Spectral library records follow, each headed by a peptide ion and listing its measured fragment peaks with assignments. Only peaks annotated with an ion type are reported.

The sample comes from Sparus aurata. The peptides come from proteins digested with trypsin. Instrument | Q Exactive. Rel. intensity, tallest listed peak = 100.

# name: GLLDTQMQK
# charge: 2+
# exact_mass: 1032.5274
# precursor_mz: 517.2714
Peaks
74.060 ; intensité 3 <T immonium>
84.045 ; intensité 6 <Q-NH3 immonium>
84.081 ; intensité 18 <K-NH3 immonium>
86.097 ; intensité 100 <L/I immonium>
88.040 ; intensité 2 <D immonium>
101.071 ; intensité 7 <Q immonium>
104.053 ; intensité 3 <M immonium>
129.102 ; intensité 13 <y1-H2O>
130.086 ; intensité 6 <y1-NH3>
143.117 ; intensité 39 <a2>
147.112 ; intensité 12 <y1>
171.112 ; intensité 17 <b2>
201.122 ; intensité 5 <internal LD-CO>
217.081 ; intensité 2 <internal DT>
229.117 ; intensité 5 <internal LD>
230.112 ; intensité 3 <internal TQ>
257.159 ; intensité 3 <y2-H2O>
258.143 ; intensité 5 <y2-NH3>
260.106 ; intensité 2 <internal QM>
275.170 ; intensité 3 <y2>
345.140 ; intensité 2 <internal DTQ>
406.210 ; intensité 4 <y3>
635.315 ; intensité 6 <y5>
750.341 ; intensité 11 <y6>
863.424 ; intensité 8 <y7>
Match confidence: 99%

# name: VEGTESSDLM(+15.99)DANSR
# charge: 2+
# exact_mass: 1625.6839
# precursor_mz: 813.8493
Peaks
175.118 ; intensité 54 <y1>
201.122 ; intensité 89 <a2>
229.117 ; intensité 100 <b2>
262.149 ; intensité 22 <y2>
286.138 ; intensité 40 <b3>
369.175 ; intensité 34 <b4-H2O>
376.191 ; intensité 23 <y3>
387.185 ; intensité 21 <b4>
447.227 ; intensité 79 <y4>
498.216 ; intensité 19 <b5-H2O>
516.225 ; intensité 19 <b5>
562.255 ; intensité 28 <y5>
645.292 ; intensité 35 <y6-CH4SO>
709.290 ; intensité 35 <y6>
758.373 ; intensité 31 <y7-CH4SO>
822.371 ; intensité 29 <y7>
873.398 ; intensité 24 <y8-CH4SO>
937.401 ; intensité 45 <y8>
960.431 ; intensité 35 <y9-CH4SO>
1024.430 ; intensité 96 <y9>
1047.464 ; intensité 40 <y10-CH4SO>
1111.458 ; intensité 90 <y10>
1176.503 ; intensité 39 <y11-CH4SO>
1240.507 ; intensité 34 <y11>
1334.569 ; intensité 21 <y13-CH4SO>
1398.575 ; intensité 44 <y13>
Match confidence: 99%

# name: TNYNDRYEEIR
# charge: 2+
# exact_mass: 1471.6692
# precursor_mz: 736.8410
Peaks
136.075 ; intensité 16 <Y immonium>
158.091 ; intensité 14 <y1-NH3>
175.118 ; intensité 52 <y1>
199.070 ; intensité 7 <b2-NH3>
216.096 ; intensité 36 <b2>
288.201 ; intensité 100 <y2>
417.243 ; intensité 12 <y3>
433.227 ; intensité 41 <y6^2+>
709.346 ; intensité 10 <y5>
727.830 ; intensité 7 <parent-H2O^2+>
728.320 ; intensité 19 <parent-NH3^2+>
1056.431 ; intensité 13 <b8>
1077.487 ; intensité 15 <y8-NH3>
1157.471 ; intensité 16 <a9>
1185.472 ; intensité 54 <b9>
1298.546 ; intensité 9 <b10>
Match confidence: 99%

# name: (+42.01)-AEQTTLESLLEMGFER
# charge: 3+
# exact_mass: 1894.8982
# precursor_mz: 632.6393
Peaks
173.127 ; intensité 15 <internal SL-CO>
175.118 ; intensité 39 <y1>
185.090 ; intensité 12 <internal TT-H2O>
187.142 ; intensité 26 <internal TL-CO>
201.122 ; intensité 25 <internal SL>
203.101 ; intensité 9 <internal TT>
215.137 ; intensité 25 <internal TL>
240.096 ; intensité 24 <internal EQ-H2O>
243.095 ; intensité 18 <b2>
243.132 ; intensité 19 <internal LE>
258.107 ; intensité 14 <internal EQ>
304.159 ; intensité 12 <y2>
320.148 ; intensité 9 <y5^2+>
371.152 ; intensité 10 <b3>
451.226 ; intensité 14 <y3>
454.190 ; intensité 13 <b4-H2O>
472.200 ; intensité 18 <b4>
508.248 ; intensité 88 <y4>
555.237 ; intensité 25 <b5-H2O>
639.287 ; intensité 85 <y5>
668.321 ; intensité 20 <b6-H2O>
750.320 ; intensité 15 <y6-H2O>
768.328 ; intensité 100 <y6>
881.412 ; intensité 65 <y7>
1081.526 ; intensité 17 <y9>
1210.566 ; intensité 14 <y10>
Match confidence: 99%

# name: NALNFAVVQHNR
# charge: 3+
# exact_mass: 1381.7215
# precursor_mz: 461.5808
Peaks
101.071 ; intensité 25 <Q immonium>
110.071 ; intensité 68 <H immonium>
120.080 ; intensité 90 <F immonium>
158.091 ; intensité 100 <a2>
175.118 ; intensité 47 <y1>
186.086 ; intensité 51 <b2>
289.160 ; intensité 20 <y2>
299.169 ; intensité 21 <b3>
327.177 ; intensité 15 <y5^2+>
333.154 ; intensité 27 <internal NFA>
376.709 ; intensité 15 <y6^2+>
412.228 ; intensité 13 <y7^2+>
426.218 ; intensité 36 <y3>
542.783 ; intensité 13 <y9^2+>
554.276 ; intensité 59 <y4>
653.343 ; intensité 94 <y5>
752.411 ; intensité 63 <y6>
823.447 ; intensité 67 <y7>
970.514 ; intensité 17 <y8>
Match confidence: 99%